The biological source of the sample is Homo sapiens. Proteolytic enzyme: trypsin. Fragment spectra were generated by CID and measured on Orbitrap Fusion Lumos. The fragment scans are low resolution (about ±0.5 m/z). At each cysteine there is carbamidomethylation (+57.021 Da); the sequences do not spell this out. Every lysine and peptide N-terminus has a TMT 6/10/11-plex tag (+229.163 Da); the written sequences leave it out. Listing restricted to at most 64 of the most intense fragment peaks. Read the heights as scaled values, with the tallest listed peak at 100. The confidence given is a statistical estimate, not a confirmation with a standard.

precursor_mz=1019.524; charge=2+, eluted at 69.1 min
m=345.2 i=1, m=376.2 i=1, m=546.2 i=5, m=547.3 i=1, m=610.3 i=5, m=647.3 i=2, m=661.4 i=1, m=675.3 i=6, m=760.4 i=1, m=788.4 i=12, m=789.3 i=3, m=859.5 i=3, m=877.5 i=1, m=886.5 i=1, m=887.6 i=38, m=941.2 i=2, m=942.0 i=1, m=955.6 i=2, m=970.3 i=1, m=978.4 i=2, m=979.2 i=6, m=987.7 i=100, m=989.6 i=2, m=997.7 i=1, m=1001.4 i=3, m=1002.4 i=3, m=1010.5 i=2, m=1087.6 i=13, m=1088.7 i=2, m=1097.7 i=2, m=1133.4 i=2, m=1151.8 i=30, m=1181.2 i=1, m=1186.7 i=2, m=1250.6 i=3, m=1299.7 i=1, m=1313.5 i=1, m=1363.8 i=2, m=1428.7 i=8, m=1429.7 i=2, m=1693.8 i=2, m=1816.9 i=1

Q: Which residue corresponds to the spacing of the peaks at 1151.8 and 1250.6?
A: The peaks are 98.8 apart, matching valine (V) with residue mass 99.1.

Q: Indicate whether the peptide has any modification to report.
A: Yes, it is modified: oxidation on M13.

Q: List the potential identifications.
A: DSNELVPLSEDSM[Oxidation]K
Confidence: near certain, 99%

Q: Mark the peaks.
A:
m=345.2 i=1 b1, m=376.2 i=1 y1, m=546.2 i=5 b3, m=547.3 i=1 b3 iso1, m=610.3 i=5 y3, m=647.3 i=2 n/a, m=661.4 i=1 n/a, m=675.3 i=6 b4, m=760.4 i=1 n/a, m=788.4 i=12 b5, m=789.3 i=3 b5 iso1, m=859.5 i=3 a6, m=877.5 i=1 n/a, m=886.5 i=1 n/a, m=887.6 i=38 b6, m=941.2 i=2 n/a, m=942.0 i=1 n/a, m=955.6 i=2 n/a, m=970.3 i=1 n/a, m=978.4 i=2 n/a, m=979.2 i=6 n/a, m=987.7 i=100 n/a, m=989.6 i=2 n/a, m=997.7 i=1 n/a, m=1001.4 i=3 n/a, m=1002.4 i=3 n/a, m=1010.5 i=2 n/a, m=1087.6 i=13 n/a, m=1088.7 i=2 n/a, m=1097.7 i=2 b8, m=1133.4 i=2 n/a, m=1151.8 i=30 y8, m=1181.2 i=1 n/a, m=1186.7 i=2 n/a, m=1250.6 i=3 y9, m=1299.7 i=1 n/a, m=1313.5 i=1 n/a, m=1363.8 i=2 n/a, m=1428.7 i=8 b11, m=1429.7 i=2 b11 iso1, m=1693.8 i=2 n/a, m=1816.9 i=1 n/a

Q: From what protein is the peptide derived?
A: Neutrophil cytosol factor 2 (NCF2, P19878), residues 398 to 411.

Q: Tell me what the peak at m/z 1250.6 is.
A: The identity of the m/z 1250.6 peak is y9: the last 9 residues (VPLSEDSMK), charge 1+.

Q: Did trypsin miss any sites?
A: None present.

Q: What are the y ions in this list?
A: y1, y3, y8 and y9.